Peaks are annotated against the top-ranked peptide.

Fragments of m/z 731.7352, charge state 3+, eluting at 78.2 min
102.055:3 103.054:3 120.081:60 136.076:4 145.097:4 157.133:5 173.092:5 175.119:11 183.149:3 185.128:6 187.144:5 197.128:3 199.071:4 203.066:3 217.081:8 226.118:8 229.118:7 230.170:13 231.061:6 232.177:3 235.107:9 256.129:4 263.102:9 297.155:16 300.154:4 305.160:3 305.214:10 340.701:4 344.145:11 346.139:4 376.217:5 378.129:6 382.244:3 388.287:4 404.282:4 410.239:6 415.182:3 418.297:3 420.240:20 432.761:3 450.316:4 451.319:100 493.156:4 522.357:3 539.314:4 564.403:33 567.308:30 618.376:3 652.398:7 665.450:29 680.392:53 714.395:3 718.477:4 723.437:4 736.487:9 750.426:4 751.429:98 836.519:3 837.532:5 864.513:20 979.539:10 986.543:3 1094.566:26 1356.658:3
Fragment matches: 451.319: y1 +K(+304.21), 564.403: y2 +I, 665.450: y3 +T, 736.487: y4 +A, 837.532: y5 +T, 420.240: b1 +(+304.21)-D, 567.308: b2 +F, 680.392: b3 +L, 751.429: b4 +A, 864.513: b5 +I, 979.539: b6 +D, 1094.566: b7 +D, 1356.658: b9 +FD, 718.477: y4-H2O, 539.314: a2, 652.398: a3, 723.437: a4, 836.519: a5, 145.097: internal TA-CO, 157.133: internal LA-CO, 173.092: internal TA, 185.128: internal LA, 199.071: internal DT-H2O, 203.066: internal DD-CO, 217.081: internal DT, 229.118: internal ID, 231.061: internal DD, 235.107: internal DF-CO, 263.102: internal DF, 300.154: internal AID, 344.145: internal IDD, 378.129: internal DDF, 415.182: internal AIDD, 493.156: internal DDFD, 120.081: imm. F, 305.214: cleaved tag
Shortlist:
1) (+304.21)-DFLAIDDFDTATIK(+304.21) (99%)
Modifications: a TMTpro tag on the N-terminus and a TMTpro tag on K14; Chemical formula: C88[13C]14H159N17[15N]4O31; Calculated monoisotopic mass: 2192.1862 Da; Mass error: -1.1 ppm; Share of listed intensity explained: 82%; Cleavages seen: 12 of 13; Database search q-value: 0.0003; Measured neutral mass: 2192.184 Da; Order not shown by the fragments: F8-D9

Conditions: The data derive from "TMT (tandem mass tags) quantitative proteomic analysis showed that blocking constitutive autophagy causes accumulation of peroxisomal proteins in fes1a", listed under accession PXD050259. The material is from Arabidopsis thaliana. Experimental condition: material: seedlings; medium: MS solid medium. Protease used: trypsin. For these measurements the instrument was Q Exactive HF and fragmentation was done by HCD.